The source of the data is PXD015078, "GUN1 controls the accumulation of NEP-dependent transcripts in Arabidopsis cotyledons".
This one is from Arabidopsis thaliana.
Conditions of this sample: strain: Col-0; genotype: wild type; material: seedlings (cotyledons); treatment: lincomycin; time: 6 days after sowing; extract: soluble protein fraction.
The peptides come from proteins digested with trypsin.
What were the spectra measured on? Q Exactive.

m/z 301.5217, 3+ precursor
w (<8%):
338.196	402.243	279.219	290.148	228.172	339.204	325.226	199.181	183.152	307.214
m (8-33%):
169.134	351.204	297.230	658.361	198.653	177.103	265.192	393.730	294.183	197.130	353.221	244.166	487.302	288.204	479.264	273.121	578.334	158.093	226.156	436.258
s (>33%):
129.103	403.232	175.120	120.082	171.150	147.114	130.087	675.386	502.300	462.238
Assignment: VKPVQGFK
Posterior probability: 99%
Modified residues: none | Formula: C43H71N11O10 | Calculated monoisotopic mass: 901.5385 Da | Error: +5.2 ppm | Backbone bonds with an ion: 7 of 7 | Stretches of unproven order: none
Peak assignments: imm. F (120.082), y1-H2O+ (129.103), y1-NH3+ (130.087), y1+ (147.114), internal-PV-CO (169.134), internal-PV (197.130), internal-KP (226.156), b2+ (228.172), y2+ (294.183), a3+ (297.230), b3-H2O+ (307.214), b3+ (325.226), y6++ (338.196), y3+ (351.204), y7-NH3++ (393.730), y7++ (402.243), y4-NH3+ (462.238), y4+ (479.264), y5+ (578.334), y6-NH3+ (658.361), y6+ (675.386)